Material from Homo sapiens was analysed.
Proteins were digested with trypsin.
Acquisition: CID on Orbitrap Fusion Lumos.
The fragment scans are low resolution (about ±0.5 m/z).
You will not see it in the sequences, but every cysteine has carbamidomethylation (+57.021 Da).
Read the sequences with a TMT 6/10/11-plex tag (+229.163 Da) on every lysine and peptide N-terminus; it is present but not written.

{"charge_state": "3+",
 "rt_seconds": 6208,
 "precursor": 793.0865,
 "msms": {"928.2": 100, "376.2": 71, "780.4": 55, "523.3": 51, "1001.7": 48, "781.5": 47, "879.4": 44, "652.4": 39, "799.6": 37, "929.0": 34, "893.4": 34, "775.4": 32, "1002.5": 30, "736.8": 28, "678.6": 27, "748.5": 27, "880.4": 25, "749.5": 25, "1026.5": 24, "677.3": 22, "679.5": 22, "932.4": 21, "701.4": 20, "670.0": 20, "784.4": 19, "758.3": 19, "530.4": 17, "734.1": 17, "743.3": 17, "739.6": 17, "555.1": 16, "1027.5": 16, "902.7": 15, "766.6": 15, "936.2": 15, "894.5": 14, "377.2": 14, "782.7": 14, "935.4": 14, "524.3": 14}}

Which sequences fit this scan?
SNVFAMFDQSQIQEFK
Confidence in the match: very high
Other candidates: n/a

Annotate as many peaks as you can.
376.2 [y(1)]; 377.2 [y(1) 13C]; 523.3 [y(2)]; 524.3 [y(2) 13C]; 530.4 [b(3)]; 652.4 [y(3)]; 670.0 [b(10)-H2O++]; 677.3 [b(4)]; 748.5 [b(5)]; 780.4 [y(4)]; 799.6 [b(12)++]; 879.4 [b(6)]; 880.4 [b(6) 13C]; 893.4 [y(5)]; 894.5 [y(5) 13C]; 928.2 [b(14)++]; 1001.7 [b(15)++]; 1026.5 [b(7)]; 1027.5 [b(7) 13C]

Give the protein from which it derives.
Myosin regulatory light polypeptide 9 (MYL9, P24844), residues 20 to 35; number of other genes with the same peptide: 2.

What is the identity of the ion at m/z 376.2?
That's y(1) at m/z 376.2, in other words the last residue (K), charge 1+.

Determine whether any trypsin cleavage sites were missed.
Zero.